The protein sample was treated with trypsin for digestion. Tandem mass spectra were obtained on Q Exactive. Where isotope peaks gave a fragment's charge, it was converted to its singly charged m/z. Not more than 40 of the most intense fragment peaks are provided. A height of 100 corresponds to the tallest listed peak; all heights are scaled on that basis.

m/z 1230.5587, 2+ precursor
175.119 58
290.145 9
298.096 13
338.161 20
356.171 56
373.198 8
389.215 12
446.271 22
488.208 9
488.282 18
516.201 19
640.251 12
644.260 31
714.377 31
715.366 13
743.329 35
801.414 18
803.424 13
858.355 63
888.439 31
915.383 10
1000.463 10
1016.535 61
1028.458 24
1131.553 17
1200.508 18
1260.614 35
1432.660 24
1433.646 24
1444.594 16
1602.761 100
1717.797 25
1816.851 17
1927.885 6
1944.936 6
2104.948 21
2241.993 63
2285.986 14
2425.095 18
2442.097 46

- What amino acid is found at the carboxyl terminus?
  That is arginine (R).

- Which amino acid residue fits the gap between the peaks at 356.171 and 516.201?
  The gap equals 160.030 and corresponds to cysteine (C) with carbamidomethylation, which has a residue mass of 160.031.

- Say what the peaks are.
  175.119 y1; 290.145 y2; 389.215 y3; 488.282 y4; 714.377 y6; 801.414 y7; 888.439 y8; 1016.535 y9; 1131.553 y10; 1260.614 y11; 1432.660 y13; 1602.761 y15; 1717.797 y16; 1816.851 y17; 2104.948 y19; 2241.993 y20; 356.171 b3; 516.201 b4; 644.260 b5; 743.329 b6; 858.355 b7; 915.383 b8; 1028.458 b9; 1200.508 b11; 1444.594 b13; 2285.986 b21; 1927.885 y18-NH3; 338.161 b3-H2O; 488.208 a4; 1000.463 a9; 298.096 int. HC[+57.0215]

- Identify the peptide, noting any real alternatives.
  - AFHC[+57.0215]QVDGLGDEDKSSPEVVDR: confident, 99%

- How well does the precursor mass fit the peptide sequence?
  Against the calculated m/z of 1230.5584, the error is +0.2 ppm.

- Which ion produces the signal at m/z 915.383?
  The peak at m/z 915.383 belongs to b8, i.e. the first 8 residues (AFHCQVDG), charge 1+.

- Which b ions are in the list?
  b3, b4, b5, b6, b7, b8, b9, b11, b13 and b21.

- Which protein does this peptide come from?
  Spectrin beta chain (NEMVEDRAFT_v1g165235, A7S1C0), residues 775 to 796.